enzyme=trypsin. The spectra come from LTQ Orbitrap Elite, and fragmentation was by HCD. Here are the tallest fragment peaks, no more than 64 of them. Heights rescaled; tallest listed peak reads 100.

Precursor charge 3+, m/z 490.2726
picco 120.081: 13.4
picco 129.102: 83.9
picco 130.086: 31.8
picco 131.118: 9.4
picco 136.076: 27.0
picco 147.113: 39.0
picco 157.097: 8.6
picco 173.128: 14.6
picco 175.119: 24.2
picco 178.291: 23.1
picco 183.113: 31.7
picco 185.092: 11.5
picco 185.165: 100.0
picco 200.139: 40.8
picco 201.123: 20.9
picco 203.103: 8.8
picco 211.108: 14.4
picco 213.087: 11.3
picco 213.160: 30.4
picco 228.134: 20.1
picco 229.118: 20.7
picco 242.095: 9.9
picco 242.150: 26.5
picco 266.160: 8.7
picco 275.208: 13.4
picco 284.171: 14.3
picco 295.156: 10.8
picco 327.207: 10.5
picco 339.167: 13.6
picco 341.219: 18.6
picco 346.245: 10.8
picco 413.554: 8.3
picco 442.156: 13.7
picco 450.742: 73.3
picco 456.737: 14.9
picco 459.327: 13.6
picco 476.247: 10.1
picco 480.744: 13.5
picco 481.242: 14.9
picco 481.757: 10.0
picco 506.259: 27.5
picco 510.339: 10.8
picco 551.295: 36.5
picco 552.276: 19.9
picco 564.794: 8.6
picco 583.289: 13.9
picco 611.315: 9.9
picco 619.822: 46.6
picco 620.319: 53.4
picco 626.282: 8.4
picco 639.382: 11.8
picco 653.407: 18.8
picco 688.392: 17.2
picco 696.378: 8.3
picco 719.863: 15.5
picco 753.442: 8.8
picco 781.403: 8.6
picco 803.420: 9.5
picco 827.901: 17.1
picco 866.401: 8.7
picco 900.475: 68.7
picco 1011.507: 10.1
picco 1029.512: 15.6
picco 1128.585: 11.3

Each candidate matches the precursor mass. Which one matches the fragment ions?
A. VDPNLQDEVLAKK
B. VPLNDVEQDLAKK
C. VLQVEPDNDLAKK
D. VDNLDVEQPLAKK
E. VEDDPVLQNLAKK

Answer: C
How many b and y ions does each candidate match? 4 for A, 4 for B, 14 for C, 4 for D and 5 for E.

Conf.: firm
Peak identities: 147.113 -> y(1)+; 275.208 -> y(2)+; 346.245 -> y(3)+; 459.327 -> y(4)+; 688.392 -> y(6)+; 803.420 -> y(7)+; 900.475 -> y(8)+; 450.742 -> y(8)++; 1029.512 -> y(9)+; 1128.585 -> y(10)+; 564.794 -> y(10)++; 213.160 -> b(2)+; 341.219 -> b(3)+; 781.403 -> b(7)+; 129.102 -> y(1)-H2O+; 130.086 -> y(1)-NH3+; 1011.507 -> y(9)-H2O+; 506.259 -> y(9)-H2O++; 619.822 -> y(11)-H2O++; 620.319 -> y(11)-NH3++; 185.165 -> a(2)+; 185.092 -> int. PD-CO; 200.139 -> int. AK; 201.123 -> int. VE-CO; 211.108 -> int. VE-H2O; 213.087 -> int. PD; 228.134 -> int. QV; 229.118 -> int. VE; 242.150 -> int. LQ; 442.156 -> int. PDND